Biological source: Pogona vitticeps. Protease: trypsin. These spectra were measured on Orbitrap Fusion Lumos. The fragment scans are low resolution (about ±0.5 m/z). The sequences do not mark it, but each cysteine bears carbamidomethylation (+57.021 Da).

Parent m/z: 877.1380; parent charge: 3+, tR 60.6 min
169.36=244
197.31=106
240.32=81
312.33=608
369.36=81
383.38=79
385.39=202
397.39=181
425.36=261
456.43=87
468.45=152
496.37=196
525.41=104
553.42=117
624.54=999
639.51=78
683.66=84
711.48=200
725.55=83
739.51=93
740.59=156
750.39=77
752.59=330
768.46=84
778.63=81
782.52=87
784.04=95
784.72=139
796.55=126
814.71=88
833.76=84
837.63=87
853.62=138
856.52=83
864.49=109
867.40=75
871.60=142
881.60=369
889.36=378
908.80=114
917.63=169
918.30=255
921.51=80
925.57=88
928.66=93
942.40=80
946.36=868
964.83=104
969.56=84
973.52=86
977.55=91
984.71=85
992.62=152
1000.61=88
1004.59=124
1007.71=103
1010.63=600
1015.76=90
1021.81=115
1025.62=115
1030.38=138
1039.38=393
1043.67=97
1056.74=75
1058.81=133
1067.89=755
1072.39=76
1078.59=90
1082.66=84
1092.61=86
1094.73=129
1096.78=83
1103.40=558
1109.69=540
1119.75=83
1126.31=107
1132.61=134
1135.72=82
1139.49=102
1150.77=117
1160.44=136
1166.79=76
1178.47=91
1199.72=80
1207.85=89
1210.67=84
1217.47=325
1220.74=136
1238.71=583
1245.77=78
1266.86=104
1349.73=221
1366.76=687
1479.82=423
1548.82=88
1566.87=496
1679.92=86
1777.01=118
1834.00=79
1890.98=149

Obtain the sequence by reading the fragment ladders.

Precursor m/z 877.1380, charge 3+, neutral mass 2628.392 Da.

y series, C-terminal residue first, counted from water plus a proton (19.018):
y(n) 385.39: +366.37 = a gap (residues unknown)
y(n) 456.43: +71.04 = A
y(n) 624.54: +168.11 = tentatively A + P, order unknown
y(n) 752.59: +128.05 = K/Q
y(n) 881.60: +129.01 = E
y(n) 1010.63: +129.03 = E
y(n) 1109.69: +99.06 = V
y(n) 1238.71: +129.02 = E
y(n) 1366.76: +128.05 = K/Q
y(n) 1479.82: +113.06 = L/I
y(n) 1566.87: +87.05 = S
y(n) 1679.92: +113.05 = L/I
y(n) 1777.01: +97.09 = P
y(n) 1834.00: +56.99 = G
y(n) 1890.98: +56.98 = G
From the final y ion to the whole peptide (MH+): 738.42 = a gap (residues unknown)

b series, read from the N-terminus, beginning at a proton (1.007):
b2 197.31: +196.30 = tentatively P + V, order unknown
b3 312.33: +115.02 = D
b4 425.36: +113.03 = L/I
b5 496.37: +71.01 = A
b6 553.42: +57.05 = G
b7 739.51: +186.09 = W
b8 796.55: +57.04 = G
b9 853.62: +57.07 = G

Sequence with mass gaps: (196.30 Da)DLAGWGGPLSL(K/Q)EVEE(K/Q)(168.11 Da)A(366.37 Da). I and L are not distinguished.

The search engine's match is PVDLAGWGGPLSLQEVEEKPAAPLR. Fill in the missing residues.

- PV: calculated 196.121, observed 196.30
- PA: calculated 168.090, observed 168.11
- PLR: calculated 366.238, observed 366.37
Total: 2628.391 Da calculated, 2628.392 Da from the precursor.

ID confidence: very strong, 99%
Ion assignments: [(624.54, "y6"), (946.36, "y18^2"), (1067.89, "y20^2"), (1366.76, "y12"), (312.33, "b3"), (1010.63, "y9"), (1238.71, "y11"), (1103.40, "y21^2"), (1109.69, "y10"), (1566.87, "y14"), (1479.82, "y13"), (1039.38, "y19^2"), (889.36, "y16^2"), (881.60, "y8"), (752.59, "y7"), (1217.47, "y23^2"), (425.36, "b4"), (1349.73, "y12-NH3"), (385.39, "y3"), (711.48, "a7"), (496.37, "b5"), (917.63, "y17^2"), (740.59, "y13^2"), (992.62, "y9-H2O"), (1890.98, "y18"), (871.60, "prec-H2O^3"), (853.62, "b9"), (1220.74, "y11-H2O"), (1132.61, "b12-H2O"), (1058.81, "y20-H2O^2"), (796.55, "b8"), (1777.01, "y16"), (1150.77, "b12 or y22-H2O^2"), (553.42, "b6"), (197.31, "b2"), (1266.86, "y24^2"), (525.41, "a6"), (784.04, "y14^2"), (739.51, "b7"), (1078.59, "b21-H2O^2"), (456.43, "y4"), (1679.92, "y15"), (768.46, "a8"), (1834.00, "y17"), (1245.77, "b13-H2O")]